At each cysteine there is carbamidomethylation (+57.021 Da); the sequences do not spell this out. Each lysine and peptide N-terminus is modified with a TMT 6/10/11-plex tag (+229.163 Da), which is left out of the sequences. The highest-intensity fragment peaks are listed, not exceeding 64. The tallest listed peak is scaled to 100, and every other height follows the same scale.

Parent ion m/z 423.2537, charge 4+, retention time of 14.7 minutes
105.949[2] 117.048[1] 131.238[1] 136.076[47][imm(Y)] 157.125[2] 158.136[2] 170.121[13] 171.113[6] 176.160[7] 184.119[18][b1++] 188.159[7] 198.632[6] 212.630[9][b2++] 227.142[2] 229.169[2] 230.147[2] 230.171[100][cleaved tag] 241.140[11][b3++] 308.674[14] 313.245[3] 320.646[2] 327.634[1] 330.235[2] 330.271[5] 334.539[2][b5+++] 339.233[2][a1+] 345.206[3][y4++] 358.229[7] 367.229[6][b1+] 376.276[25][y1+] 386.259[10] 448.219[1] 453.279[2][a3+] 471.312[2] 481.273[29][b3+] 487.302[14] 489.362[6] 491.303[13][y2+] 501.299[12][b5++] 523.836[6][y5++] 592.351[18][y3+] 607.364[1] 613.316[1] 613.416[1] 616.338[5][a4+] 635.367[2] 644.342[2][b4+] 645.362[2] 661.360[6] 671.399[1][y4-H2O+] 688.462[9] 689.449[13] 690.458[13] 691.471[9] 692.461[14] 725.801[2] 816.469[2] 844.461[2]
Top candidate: HGGYKPTDK
Estimated confidence: very high
Could also be: none close
Elemental formula: C68[13C]12H127N16[15N]3O20; Precursor error: +2.3 ppm; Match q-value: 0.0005; Measured neutral mass: 1688.986 Da; Order taken from the database: none

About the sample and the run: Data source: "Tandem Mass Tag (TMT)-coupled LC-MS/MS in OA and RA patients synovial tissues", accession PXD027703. This one is from Homo sapiens. Experimental condition: run type: fraction series; material: synovial tissue; mixed groups: rheumatoid arthritis pools and osteoarthritis pools; extract: high pH reversed-phase peptide fraction. For digestion, trypsin was used. Instrument used: Q Exactive. Fragmentation used: HCD.